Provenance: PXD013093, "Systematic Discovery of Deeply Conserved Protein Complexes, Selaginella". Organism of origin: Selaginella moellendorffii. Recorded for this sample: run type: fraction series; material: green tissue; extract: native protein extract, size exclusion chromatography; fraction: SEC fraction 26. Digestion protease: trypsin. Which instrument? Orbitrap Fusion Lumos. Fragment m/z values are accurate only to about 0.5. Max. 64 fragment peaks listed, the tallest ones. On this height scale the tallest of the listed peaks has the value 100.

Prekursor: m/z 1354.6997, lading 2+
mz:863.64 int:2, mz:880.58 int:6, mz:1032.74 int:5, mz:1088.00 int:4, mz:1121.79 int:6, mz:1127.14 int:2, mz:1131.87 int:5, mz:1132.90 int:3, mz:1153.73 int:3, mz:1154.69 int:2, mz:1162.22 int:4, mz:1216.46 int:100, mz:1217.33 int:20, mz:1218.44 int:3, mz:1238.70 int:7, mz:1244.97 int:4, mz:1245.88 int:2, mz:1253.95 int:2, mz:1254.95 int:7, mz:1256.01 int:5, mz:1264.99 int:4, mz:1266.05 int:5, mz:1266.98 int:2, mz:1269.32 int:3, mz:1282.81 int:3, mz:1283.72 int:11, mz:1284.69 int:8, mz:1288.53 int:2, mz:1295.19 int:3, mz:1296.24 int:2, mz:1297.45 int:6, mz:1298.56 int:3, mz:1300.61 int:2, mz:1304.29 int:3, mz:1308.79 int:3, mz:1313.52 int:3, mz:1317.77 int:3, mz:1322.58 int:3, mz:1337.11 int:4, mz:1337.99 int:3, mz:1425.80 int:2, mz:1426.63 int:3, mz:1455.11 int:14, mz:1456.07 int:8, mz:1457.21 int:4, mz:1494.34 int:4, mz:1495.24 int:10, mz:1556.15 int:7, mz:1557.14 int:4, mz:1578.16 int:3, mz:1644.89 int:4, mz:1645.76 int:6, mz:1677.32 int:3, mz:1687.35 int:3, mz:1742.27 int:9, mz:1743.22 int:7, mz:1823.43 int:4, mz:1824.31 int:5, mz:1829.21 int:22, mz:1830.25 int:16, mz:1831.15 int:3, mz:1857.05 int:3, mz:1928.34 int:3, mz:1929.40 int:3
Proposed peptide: TANAVNPLVSGETPLLVLDVWEHAY, 0.70
Measured neutral mass: 2707.385 Da
Assignments: 1032.74 y8; 1131.87 y9; 1132.90 y9 13C; 1244.97 y10; 1245.88 y10 13C; 1254.95 b13; 1256.01 b13 13C; 1455.11 y12; 1456.07 y12 13C; 1556.15 y13; 1557.14 y13 13C; 1578.16 b16; 1677.32 b17; 1742.27 y15; 1743.22 y15 13C; 1829.21 y16; 1830.25 y16 13C; 1928.34 y17; 1929.40 y17 13C